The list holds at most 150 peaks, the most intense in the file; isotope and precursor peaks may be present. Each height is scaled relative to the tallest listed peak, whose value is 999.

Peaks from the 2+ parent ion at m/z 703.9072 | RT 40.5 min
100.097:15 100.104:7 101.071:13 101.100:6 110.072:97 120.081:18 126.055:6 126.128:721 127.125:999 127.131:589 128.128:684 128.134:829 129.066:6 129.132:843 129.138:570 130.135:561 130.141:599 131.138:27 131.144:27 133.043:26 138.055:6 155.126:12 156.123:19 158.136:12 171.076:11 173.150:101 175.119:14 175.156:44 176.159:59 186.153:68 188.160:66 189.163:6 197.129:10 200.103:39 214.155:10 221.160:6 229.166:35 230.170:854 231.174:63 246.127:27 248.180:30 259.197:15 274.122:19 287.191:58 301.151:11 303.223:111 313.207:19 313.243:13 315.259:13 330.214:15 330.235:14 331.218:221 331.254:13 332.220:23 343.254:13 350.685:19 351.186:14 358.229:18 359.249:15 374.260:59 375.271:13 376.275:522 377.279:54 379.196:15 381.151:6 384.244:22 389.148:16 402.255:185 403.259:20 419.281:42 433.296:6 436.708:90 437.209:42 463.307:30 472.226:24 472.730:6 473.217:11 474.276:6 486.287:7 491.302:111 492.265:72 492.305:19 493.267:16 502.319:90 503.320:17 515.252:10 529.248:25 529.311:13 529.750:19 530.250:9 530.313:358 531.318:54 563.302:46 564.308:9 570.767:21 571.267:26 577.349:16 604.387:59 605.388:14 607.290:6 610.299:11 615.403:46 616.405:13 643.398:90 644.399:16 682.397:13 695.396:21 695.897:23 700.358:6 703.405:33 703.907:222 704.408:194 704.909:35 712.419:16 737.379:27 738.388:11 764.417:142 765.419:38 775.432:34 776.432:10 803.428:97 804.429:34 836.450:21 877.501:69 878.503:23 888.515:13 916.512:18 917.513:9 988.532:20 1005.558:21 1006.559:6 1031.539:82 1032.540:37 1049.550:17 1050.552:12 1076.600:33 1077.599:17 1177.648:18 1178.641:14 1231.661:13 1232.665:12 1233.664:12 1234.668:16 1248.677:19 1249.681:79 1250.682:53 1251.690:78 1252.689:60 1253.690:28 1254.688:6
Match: (tmt)-TAQIC(cam)IDK(tmt)
Confidence: very strong
Theoretical neutral mass: 1405.8005 Da
Backbone bonds with an ion: 7 of 7
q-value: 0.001
Protein match: Collagen alpha-1(VI) chain (COL6A1, P12109)
Residues: 806-813
Protein's organism: Homo sapiens
Observed mass: 1405.800 Da
Peptide ends: one end was not made by the enzyme
Residues the ladder does not order: none
Peak annotations: 101.071: imm(Q), 126.128: tag reporter, 127.125: tag reporter, 127.131: tag reporter, 128.128: tag reporter, 128.134: tag reporter, 129.132: tag reporter, 129.138: tag reporter, 130.135: tag reporter, 130.141: tag reporter, 131.138: tag reporter, 131.144: tag reporter, 133.043: imm(C(cam)), 200.103: AQ internal, 230.170: intact tag, 231.174: intact tag+i, 246.127: IC(cam)-28 internal, 274.122: IC(cam) internal, 303.223: a1, 331.218: b1, 332.220: b1+i, 359.249: y1-17, 374.260: a2, 376.275: y1, 377.279: y1+i, 384.244: b2-18, 389.148: C(cam)ID internal, 402.255: b2, 403.259: b2+i, 473.217: AQIC(cam) internal, 474.276: y2-17, 491.302: y2, 492.305: y2+i, 502.319: a3, 503.320: a3+i, 530.313: b3, 531.318: b3+i, 604.387: y3, 605.388: y3+i, 615.403: a4, 616.405: a4+i, 643.398: b4, 644.399: b4+i, 695.396: precursor-17^2, 695.897: precursor-17^2+i, 703.907: precursor^2, 704.408: precursor^2+i, 704.909: precursor^2+2i, 764.417: y4, 765.419: y4+i, 775.432: a5, 776.432: a5+i, 803.428: b5, 804.429: b5+i, 877.501: y5, 878.503: y5+i, 888.515: a6, 916.512: b6, 917.513: b6+i, 988.532: y6-17, 1005.558: y6, 1006.559: y6+i, 1031.539: b7, 1032.540: b7+i, 1076.600: y7, 1077.599: y7+i

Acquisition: The analysed material came from Homo sapiens. Sample conditions: run type: fraction series; material: corneal stroma tissue (surgical lenticule); clinical group: myopia; tmt channels: low myopia (3 pools) and high myopia (3 pools); fraction: fraction 8. The enzyme used for digestion was trypsin. Spectra from Q Exactive, fragmentation method HCD.